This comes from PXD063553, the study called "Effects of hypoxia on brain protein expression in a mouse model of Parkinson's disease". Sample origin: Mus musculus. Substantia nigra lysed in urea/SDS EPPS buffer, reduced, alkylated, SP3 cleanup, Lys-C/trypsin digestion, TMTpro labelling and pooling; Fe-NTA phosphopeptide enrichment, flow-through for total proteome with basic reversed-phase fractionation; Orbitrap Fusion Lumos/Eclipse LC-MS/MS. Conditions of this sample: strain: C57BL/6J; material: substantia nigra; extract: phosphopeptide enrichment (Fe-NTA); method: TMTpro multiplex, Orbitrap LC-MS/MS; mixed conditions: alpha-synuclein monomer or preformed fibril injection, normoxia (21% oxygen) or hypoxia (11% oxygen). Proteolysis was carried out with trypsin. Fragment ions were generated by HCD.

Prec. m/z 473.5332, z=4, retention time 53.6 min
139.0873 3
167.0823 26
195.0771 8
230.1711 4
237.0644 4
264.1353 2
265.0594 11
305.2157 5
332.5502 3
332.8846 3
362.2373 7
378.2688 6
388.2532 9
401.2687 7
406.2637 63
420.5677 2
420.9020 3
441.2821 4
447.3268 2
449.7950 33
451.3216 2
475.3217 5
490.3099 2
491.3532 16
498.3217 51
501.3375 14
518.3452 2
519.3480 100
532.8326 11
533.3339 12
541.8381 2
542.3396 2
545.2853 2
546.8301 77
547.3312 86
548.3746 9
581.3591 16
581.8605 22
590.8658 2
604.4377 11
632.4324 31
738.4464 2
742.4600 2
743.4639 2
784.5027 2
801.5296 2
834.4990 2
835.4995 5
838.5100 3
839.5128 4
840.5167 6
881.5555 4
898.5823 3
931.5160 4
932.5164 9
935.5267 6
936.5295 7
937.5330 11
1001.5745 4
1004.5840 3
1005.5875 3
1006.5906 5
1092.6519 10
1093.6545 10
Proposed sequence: (tmtpro)-TLIPS(ph)PPPRPK(tmtpro) (0.99)
PTMs: a TMTpro tag on the N-terminus, phosphorylation on S5 and a TMTpro tag on K11
Elemental formula: C72[13C]14H146N17[15N]4O23P
Theoretical neutral mass: 1890.0989 Da
Explained intensity: 57%
Cleavages seen: 8 of 10
Protein match: ADP-ribosylation factor-binding protein GGA3 (Gga3, Q8BMI3)
Species: Mus musculus
Precursor neutral mass: 1890.104 Da
Order taken from the database: P4-S5, P8-R9
Peaks accounted for:
- internal PS(ph)-CO, 237.06
- internal PS(ph), 265.06
- cleaved tag, 305.22
- y6+++, 332.55
- y6+++ isotope, 332.88
- a1+, 378.27
- y4++, 401.27
- b1+, 406.26
- y8+++, 420.57
- y5-NH3++, 441.28
- y5++, 449.80
- y1+, 451.32
- a2+, 491.35
- y6++, 498.32
- b2-H2O+, 501.34
- b2+, 519.35
- y7-H3PO4++, 532.83
- y7-H3PO4++ isotope, 533.33
- y2+, 548.37
- y8-H3PO4++, 581.36
- y8-H3PO4++ isotope, 581.86
- a3+, 604.44
- b3+, 632.43
- y4-NH3+, 784.50
- y4+, 801.53
- y5-NH3+, 881.56
- y5+, 898.58